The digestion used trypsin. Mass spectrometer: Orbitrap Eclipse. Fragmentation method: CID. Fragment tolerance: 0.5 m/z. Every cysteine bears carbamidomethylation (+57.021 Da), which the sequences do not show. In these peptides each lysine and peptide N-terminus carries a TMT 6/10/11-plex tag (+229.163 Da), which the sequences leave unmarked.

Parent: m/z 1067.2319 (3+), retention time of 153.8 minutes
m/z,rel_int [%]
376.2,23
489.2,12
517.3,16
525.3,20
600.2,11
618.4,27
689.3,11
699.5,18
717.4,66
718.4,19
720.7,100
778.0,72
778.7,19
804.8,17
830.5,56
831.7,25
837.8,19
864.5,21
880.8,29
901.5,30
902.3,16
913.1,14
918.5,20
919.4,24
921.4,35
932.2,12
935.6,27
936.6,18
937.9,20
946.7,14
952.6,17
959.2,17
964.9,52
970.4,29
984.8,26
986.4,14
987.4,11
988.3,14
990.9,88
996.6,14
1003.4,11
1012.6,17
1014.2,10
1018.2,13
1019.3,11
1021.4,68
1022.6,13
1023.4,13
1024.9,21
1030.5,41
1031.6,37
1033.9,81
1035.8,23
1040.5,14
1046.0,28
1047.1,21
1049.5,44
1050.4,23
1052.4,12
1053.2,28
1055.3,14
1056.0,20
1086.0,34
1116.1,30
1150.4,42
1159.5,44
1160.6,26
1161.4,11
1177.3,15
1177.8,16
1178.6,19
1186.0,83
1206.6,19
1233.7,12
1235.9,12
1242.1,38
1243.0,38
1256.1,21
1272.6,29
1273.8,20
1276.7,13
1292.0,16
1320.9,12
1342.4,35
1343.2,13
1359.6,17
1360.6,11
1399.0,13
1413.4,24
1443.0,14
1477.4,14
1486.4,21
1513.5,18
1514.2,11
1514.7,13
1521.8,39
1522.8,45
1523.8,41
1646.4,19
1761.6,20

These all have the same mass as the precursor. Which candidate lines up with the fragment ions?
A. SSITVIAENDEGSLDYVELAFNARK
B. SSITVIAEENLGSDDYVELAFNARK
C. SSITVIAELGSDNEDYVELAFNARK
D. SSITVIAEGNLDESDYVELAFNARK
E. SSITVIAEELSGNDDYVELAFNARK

Answer: E

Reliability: high
Interpreted peaks: y(1)+ = 376.2 | a(3)+ = 489.2 | b(3)+ = 517.3 | b(4)-H2O+ = 600.2 | a(5)+ = 689.3 | y(4)+ or b(5)+ = 717.4 | y(11)++ = 778.0 | b(6)+ = 830.5 | y(5)+ = 864.5 | b(15)++ = 880.8 | b(7)+ = 901.5 | b(7)+ M+1 = 902.3 | y(6)-NH3+ = 918.5 | y(14)++ = 921.4 | y(6)+ = 935.6 | y(6)+ M+1 = 936.6 | y(15)++ = 964.9 | y(16)++ = 1021.4 | b(8)+ = 1030.5 | y(17)++ = 1086.0 | y(18)++ = 1150.4 | b(9)+ or b(20)-H2O++ = 1159.5 | y(19)++ = 1186.0 | b(21)++ or y(20)++ = 1242.1 | b(10)+ = 1272.6 | b(10)+ M+1 = 1273.8 | y(9)+ = 1276.7 | y(22)++ = 1342.4 | b(11)+ = 1359.6 | b(11)+ M+1 = 1360.6 | y(23)++ = 1399.0